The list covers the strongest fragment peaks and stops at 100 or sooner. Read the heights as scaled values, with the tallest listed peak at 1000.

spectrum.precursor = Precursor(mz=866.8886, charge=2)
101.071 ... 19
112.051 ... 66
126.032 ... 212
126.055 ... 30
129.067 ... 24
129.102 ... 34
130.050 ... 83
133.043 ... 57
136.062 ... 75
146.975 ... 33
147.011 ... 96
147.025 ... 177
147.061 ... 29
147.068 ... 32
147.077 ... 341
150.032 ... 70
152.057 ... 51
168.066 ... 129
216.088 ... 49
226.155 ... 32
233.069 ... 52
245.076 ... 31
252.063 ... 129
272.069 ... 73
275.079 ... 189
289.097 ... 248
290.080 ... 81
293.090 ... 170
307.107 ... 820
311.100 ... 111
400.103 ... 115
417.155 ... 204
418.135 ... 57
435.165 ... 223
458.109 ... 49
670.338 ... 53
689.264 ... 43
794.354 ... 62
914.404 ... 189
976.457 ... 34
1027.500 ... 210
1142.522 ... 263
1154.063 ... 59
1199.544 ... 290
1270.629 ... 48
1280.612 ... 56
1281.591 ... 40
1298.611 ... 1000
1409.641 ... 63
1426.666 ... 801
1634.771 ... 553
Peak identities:
  101.071 Q immonium
  129.067 y(1)-H2O
  130.050 y(1)-NH3
  133.043 C(cam) immonium
  147.077 y(1)
  226.155 b(2)
  245.076 internal DE
  289.097 y(2)-H2O
  290.080 y(2)-NH3
  307.107 y(2)
  417.155 y(3)-H2O
  418.135 y(3)-NH3
  435.165 y(3)
  670.338 b(6)
  914.404 b(8)
  1027.500 b(9)
  1142.522 b(10)
  1199.544 b(11)
  1280.612 b(12)-H2O
  1281.591 b(12)-NH3
  1298.611 b(12)
  1409.641 b(13)-NH3
  1426.666 b(13)
Ranked matches:
- KPDITDEDIDGVQC[Carbamidomethyl]Q | very high
Mods: carbamidomethylation on C14
Calculated mass: 1731.7621 Da
Error: +0.3 ppm
Share of listed intensity explained: 65%
Cleavages seen: 9 of 14
Species: Exaiptasia diaphana

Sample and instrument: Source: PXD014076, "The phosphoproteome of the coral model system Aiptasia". organism=Exaiptasia diaphana. Experimental condition: material: whole anemones; extract: TiO2 phosphopeptide enrichment after high pH fractionation. The proteins had been digested by trypsin. Note that fragments of known charge are reported as if singly charged.